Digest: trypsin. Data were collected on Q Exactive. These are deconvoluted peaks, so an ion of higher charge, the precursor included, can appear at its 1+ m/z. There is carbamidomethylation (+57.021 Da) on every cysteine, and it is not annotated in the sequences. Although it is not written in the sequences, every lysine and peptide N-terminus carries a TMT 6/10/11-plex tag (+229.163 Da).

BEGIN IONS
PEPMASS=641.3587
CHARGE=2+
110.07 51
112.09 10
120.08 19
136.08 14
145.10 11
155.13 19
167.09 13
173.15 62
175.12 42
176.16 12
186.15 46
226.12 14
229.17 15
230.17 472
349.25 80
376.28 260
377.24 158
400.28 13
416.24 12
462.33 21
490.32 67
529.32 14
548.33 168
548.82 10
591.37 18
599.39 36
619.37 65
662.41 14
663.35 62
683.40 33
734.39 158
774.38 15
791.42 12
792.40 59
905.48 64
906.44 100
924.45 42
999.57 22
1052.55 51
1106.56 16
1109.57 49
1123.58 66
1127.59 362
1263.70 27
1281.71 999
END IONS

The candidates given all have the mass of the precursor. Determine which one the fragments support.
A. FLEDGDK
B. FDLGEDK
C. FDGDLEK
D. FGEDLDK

Candidate A. Matching b and y ions: 11 for A, 5 for B, 4 for C and 5 for D.

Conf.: 99%
Matched peaks:
120.08,immonium F
230.17,whole tag
349.25,a1
376.28,y1
377.24,b1
462.33,a2
490.32,b2
548.33,y3
591.37,a3
619.37,b3
663.35,y4
734.39,b4
774.38,y5-H2O
791.42,b5
792.40,y5
905.48,y6
906.44,b6
1281.71,parent